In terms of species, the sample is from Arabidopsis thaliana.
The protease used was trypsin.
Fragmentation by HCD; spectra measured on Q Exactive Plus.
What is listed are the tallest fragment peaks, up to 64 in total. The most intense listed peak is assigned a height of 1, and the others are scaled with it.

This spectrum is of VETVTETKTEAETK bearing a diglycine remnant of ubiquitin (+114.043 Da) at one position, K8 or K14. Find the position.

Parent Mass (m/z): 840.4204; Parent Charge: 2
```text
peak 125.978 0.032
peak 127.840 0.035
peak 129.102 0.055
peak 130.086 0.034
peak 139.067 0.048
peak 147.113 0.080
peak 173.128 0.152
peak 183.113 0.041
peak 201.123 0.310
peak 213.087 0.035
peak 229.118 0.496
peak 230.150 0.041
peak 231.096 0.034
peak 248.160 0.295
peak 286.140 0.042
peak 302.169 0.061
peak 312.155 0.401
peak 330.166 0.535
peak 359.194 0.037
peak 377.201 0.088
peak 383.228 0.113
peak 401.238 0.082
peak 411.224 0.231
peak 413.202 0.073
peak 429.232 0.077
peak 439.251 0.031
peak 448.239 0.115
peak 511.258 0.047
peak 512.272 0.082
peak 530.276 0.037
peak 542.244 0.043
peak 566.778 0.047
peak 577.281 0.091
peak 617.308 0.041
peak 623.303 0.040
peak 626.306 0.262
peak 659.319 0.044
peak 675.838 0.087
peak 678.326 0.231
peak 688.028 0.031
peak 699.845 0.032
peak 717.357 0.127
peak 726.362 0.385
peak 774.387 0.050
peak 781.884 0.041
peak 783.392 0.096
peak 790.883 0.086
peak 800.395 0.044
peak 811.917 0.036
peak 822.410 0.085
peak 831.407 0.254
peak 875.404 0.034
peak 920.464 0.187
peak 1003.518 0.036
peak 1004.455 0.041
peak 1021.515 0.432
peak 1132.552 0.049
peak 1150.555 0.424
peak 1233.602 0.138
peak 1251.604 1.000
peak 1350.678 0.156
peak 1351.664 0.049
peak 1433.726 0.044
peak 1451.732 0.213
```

The modification sits at K8, so the peptide is VETVTETK[+114.0429]TEAETK. Ion evidence (y2 at 248.160, y4 at 448.239 and y6 at 678.326) fits K8, not K14.

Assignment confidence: confident, 99%
Fragment assignments: 129.102 -> y1-H2O | 130.086 -> y1-NH3 | 147.113 -> y1 | 201.123 -> a2 | 213.087 -> internal-ET-H2O | 229.118 -> b2 | 230.150 -> y2-H2O | 231.096 -> internal-ET | 248.160 -> y2 | 302.169 -> a3 | 312.155 -> b3-H2O | 330.166 -> b3 | 359.194 -> y3-H2O | 377.201 -> y3 | 401.238 -> a4 | 411.224 -> b4-H2O | 429.232 -> b4 | 448.239 -> y4 | 511.258 -> y8²⁺ | 512.272 -> b5-H2O | 530.276 -> b5 | 566.778 -> y9-H2O²⁺ | 577.281 -> y5 | 617.308 -> y10-H2O²⁺ | 626.306 -> y10²⁺ | 659.319 -> b6 | 675.838 -> y11²⁺ | 678.326 -> y6 | 717.357 -> y12-H2O²⁺ | 726.362 -> y12²⁺ | 781.884 -> y13-H2O²⁺ | 790.883 -> y13²⁺ | 831.407 -> precursor-H2O²⁺ | 920.464 -> y7 | 1021.515 -> y8 | 1132.552 -> y9-H2O | 1150.555 -> y9 | 1233.602 -> y10-H2O | 1251.604 -> y10 | 1350.678 -> y11 | 1433.726 -> y12-H2O | 1451.732 -> y12